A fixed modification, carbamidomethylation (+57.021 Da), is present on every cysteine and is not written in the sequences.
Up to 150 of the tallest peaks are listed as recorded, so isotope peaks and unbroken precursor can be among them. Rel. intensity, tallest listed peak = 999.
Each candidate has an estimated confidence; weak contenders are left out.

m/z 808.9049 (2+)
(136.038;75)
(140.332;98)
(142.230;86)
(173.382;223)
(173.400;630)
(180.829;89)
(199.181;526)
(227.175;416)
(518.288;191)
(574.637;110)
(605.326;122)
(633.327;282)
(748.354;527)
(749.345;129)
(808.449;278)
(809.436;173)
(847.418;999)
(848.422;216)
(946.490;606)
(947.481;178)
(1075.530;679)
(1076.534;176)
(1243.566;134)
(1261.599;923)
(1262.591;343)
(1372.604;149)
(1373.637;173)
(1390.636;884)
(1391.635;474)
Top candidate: ILEGEEVVDDTLER
ID confidence: very high
Also possible: none in contention
Modifications: none
Theoretical neutral mass: 1615.7941 Da
From protein: Uncharacterized protein (FEAC_06450, A0A0D8FWP1)
Protein positions: 153-166
Protein's organism: Ferrimicrobium acidiphilum
Measured neutral mass: 1615.795 Da
Labelled peaks: 199.181 -> a2 | 227.175 -> b2 | 518.288 -> y4 | 633.327 -> y5 | 748.354 -> y6 | 847.418 -> y7 | 848.422 -> y7 13C | 946.490 -> y8 | 1075.530 -> y9 | 1076.534 -> y9 13C | 1243.566 -> y11-H2O | 1261.599 -> y11 | 1372.604 -> y12-H2O | 1373.637 -> y12-NH3 | 1390.636 -> y12 | 1391.635 -> y12 13C

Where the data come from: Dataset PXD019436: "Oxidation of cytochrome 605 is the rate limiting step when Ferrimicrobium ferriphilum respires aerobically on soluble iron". The material is from Ferrimicrobium acidiphilum DSM 19497. Sample details: run type: fraction series; strain: DSM 19497; material: cells; fraction: basic reverse phase fraction 02. The protease here was trypsin. Precursors were fragmented using HCD; instrument: Orbitrap Fusion.